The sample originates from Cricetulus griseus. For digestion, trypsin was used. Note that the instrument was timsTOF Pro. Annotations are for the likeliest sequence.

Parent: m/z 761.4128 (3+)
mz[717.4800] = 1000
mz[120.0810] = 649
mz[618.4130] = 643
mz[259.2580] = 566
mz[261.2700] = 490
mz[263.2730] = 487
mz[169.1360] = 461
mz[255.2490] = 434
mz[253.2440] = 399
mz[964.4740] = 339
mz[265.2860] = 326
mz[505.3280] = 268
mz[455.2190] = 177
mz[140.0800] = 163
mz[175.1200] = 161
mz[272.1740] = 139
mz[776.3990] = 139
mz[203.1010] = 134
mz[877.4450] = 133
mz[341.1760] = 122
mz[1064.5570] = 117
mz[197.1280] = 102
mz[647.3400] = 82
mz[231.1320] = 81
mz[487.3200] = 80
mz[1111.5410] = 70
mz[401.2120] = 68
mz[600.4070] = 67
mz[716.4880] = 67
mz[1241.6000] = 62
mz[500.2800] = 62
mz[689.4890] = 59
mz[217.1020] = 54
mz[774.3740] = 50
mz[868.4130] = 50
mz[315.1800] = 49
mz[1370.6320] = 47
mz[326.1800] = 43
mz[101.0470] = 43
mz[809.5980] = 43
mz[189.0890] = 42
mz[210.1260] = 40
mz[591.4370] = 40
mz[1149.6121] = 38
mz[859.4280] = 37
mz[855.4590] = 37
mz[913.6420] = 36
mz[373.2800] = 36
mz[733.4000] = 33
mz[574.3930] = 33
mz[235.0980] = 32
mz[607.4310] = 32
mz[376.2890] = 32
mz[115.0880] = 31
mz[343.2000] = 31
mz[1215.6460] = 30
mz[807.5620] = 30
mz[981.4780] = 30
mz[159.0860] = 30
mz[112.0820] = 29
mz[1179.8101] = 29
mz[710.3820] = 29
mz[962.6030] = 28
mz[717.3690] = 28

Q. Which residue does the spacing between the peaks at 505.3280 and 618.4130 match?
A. Difference 113.0850, in line with leucine or isoleucine (L/I) (residue mass 113.0841).

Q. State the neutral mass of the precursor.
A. 2281.217 Da, which is the difference m/z − 1.00728 multiplied by 3.

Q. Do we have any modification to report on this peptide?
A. Yes: a TMTpro tag on the N-terminus.

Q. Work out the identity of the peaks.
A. y1 (175.1200); y2 (272.1740); y3 (401.2120); y4 (500.2800); y5 (647.3400); y6 (776.3990); y7 (877.4450); y8 (964.4740); y9 (1111.5410); b2 (505.3280); b3 (618.4130); b4 (717.4800); y5-H2O++ (315.1800); y7-H2O (859.4280); y13-H2O++ (774.3740); b2-H2O (487.3200); b3-H2O (600.4070); a1 (376.2890); a4 (689.4890); internal-VP (197.1280); immonium F (120.0810)

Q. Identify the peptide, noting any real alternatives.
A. [+304.2071]-VTLVPVEEFSTEFVEPR 99%

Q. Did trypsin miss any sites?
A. Zero missed sites.

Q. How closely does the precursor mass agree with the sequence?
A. The calculated value is m/z 761.4128, and the resulting error is 0.0 ppm.

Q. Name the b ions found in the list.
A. b2, b3 and b4.

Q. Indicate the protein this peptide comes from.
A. Laminin subunit alpha-5 (Lama5, G3HGW6), residues 1192 to 1208 (other genes whose proteins hold it: 1).